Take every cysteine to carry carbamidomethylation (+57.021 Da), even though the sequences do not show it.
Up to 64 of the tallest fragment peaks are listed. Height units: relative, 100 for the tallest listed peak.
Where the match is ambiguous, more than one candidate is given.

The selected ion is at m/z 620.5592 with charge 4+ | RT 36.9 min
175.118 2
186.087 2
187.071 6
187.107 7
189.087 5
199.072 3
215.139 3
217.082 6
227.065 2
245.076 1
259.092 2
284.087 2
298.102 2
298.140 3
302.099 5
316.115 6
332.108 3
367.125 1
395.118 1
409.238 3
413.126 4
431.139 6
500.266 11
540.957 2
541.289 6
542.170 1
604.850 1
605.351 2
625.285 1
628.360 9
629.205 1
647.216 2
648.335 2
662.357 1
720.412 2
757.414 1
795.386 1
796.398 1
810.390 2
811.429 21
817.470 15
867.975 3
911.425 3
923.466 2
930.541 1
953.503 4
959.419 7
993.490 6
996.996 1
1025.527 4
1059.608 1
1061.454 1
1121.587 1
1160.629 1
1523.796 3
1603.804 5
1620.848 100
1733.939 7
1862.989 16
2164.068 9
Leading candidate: VSEDGEEIPAEDRVPVEKPMPR [99%]
Modified residues: none | Calculated mass: 2478.2061 Da | Intensity explained: 67% | Source protein: Large ribosomal subunit protein mL46 (SMACR_01994, A0A8S8ZJT4) | Species: Sordaria macrospora
Fragment annotation: 175.118 y_1; 187.071 int(GE); 187.107 b_2; 189.087 int(SE-CO); 199.072 int(SE-H2O); 217.082 int(SE); 227.065 int(ED-H2O); 245.076 int(ED); 259.092 int(EE); 284.087 int(EDG-H2O); 298.102 int(GEE-H2O); 298.140 b_3-H2O; 302.099 int(EDG); 316.115 int(GEE); 332.108 int(SED); 431.139 int(EDGE); 500.266 y_4; 540.957 y_14+++; 604.850 y_10++; 628.360 y_5; 662.357 y_11++; 1523.796 y_13; 1603.804 y_14-NH3; 1620.848 y_14; 1733.939 y_15; 1862.989 y_16; 2164.068 y_19

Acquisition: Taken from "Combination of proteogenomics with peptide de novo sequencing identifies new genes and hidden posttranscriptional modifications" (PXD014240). The sample derives from Sordaria macrospora. Sample details: strain: R19027 (wild type); genotype: wild type; genome: PRJNA391581; material: mycelium; time: 7 days; medium: BMM liquid medium; method: trypsin digestion, pH 8. Proteins were cut into peptides with trypsin.